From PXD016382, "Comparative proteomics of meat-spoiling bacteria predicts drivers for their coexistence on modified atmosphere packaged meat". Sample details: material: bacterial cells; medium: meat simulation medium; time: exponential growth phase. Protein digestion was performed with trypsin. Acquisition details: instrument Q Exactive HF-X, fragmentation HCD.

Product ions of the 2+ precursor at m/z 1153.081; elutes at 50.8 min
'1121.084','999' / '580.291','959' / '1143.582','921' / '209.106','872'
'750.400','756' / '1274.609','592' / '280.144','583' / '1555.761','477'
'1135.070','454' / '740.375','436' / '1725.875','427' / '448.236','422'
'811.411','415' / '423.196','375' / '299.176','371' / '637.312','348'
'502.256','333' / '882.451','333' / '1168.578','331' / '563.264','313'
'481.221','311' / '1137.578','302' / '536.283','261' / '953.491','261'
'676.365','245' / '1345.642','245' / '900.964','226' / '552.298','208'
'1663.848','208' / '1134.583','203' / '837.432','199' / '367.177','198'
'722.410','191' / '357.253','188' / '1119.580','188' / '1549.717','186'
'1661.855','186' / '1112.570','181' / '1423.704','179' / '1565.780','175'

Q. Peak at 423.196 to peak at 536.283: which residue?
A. Measured gap 113.087 versus residue mass 113.084: a match to leucine or isoleucine (L/I).

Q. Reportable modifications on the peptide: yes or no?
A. Yes: oxidation on M21.

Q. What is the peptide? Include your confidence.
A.
#1 AHASNVGISSNVSQAAAGFLM[Oxidation]EK - 0.99

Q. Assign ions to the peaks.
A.
mz,ion
209.106,b_2
280.144,b_3
367.177,b_4
423.196,y_3
481.221,b_5
536.283,y_4
552.298,a_6
563.264,b_6-NH3
580.291,b_6
637.312,b_7
740.375,y_6
750.400,b_8
811.411,y_7
837.432,b_9
882.451,y_8
953.491,y_9
1121.084,p-CH4SO++
1137.578,b_12
1168.578,y_11
1423.704,b_15
1555.761,y_15
1565.780,b_17
1725.875,y_17

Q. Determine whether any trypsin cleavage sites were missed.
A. Missed cleavages: none.

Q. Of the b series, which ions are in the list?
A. b2, b3, b4, b5, b6, b7, b8, b9, b12, b15 and b17.

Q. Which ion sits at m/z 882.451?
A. The peak at m/z 882.451 is assigned to y_8, which represents the last 8 residues (AAGFLMEK), charge 1+.